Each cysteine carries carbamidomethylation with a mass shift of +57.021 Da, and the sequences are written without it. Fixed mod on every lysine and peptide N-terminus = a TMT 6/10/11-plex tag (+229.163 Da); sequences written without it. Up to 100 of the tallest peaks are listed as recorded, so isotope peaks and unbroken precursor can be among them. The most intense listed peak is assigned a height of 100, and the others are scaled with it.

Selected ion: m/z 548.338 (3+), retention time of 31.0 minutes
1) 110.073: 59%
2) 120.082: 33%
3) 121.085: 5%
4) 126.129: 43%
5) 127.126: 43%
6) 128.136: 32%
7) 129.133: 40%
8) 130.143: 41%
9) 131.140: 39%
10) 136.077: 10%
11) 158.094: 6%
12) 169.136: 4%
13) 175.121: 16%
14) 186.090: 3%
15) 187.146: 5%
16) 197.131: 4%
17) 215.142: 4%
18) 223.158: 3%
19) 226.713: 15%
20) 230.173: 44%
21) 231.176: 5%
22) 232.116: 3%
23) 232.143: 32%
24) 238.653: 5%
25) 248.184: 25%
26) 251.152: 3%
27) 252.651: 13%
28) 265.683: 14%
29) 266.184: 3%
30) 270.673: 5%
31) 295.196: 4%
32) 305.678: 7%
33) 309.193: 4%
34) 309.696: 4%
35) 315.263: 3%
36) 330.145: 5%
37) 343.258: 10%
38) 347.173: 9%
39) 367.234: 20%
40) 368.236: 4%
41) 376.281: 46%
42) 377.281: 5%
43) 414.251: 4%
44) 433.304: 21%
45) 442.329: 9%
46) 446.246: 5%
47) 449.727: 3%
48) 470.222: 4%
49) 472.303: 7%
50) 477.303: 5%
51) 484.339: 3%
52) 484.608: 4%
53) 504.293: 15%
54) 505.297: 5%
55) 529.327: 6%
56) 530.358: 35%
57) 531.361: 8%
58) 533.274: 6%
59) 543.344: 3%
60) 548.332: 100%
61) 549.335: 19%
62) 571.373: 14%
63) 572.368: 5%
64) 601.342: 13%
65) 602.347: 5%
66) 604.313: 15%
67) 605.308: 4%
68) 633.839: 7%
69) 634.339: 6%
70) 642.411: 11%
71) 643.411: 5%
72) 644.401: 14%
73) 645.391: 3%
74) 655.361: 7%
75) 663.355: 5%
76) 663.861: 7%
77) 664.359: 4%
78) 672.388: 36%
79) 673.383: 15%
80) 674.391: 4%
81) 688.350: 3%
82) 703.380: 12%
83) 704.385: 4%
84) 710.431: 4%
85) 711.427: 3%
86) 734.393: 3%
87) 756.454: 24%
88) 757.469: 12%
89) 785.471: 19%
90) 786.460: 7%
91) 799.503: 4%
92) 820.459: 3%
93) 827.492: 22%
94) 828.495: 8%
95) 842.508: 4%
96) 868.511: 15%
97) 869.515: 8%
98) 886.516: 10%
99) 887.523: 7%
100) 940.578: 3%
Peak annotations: y1 = 376.28, y2 = 433.30, y3 = 530.36, y3++ = 265.68, y4 = 644.40, b1 = 343.26, b2 = 472.30, b3 = 601.34, b4 = 672.39, b5 = 785.47, b6 = 886.52, y7-H2O++ = 477.30, b6-H2O = 868.51, a1 = 315.26, a5 = 757.47, prec+++ = 548.33, tag ion = 230.17, reporter ion = 126.13, reporter ion = 127.13, reporter ion = 128.14, reporter ion = 129.13, reporter ion = 130.14, reporter ion = 131.14, tag ion M+1 = 231.18, y3++ M+1 = 266.18, y1 M+1 = 377.28, y3 M+1 = 531.36, b3 M+1 = 602.35, b4 M+1 = 673.38, b4 M+2 = 674.39, b6-H2O M+1 = 869.52, b6 M+1 = 887.52
Likeliest peptide: LEEALTINPGK (confidence 99%)
Modifications: only the fixed ones | Formula: C68[13C]8H129N15[15N]2O22 | Calculated monoisotopic mass: 1641.9707 Da | Explained intensity: 54% | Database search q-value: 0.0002 | Neutral mass: 1641.992 Da

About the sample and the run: Species sampled: Arabidopsis thaliana. Sample conditions: material: whole seedlings. The peptides come from proteins digested with trypsin. Instrument used: Q Exactive. Fragmentation used: HCD.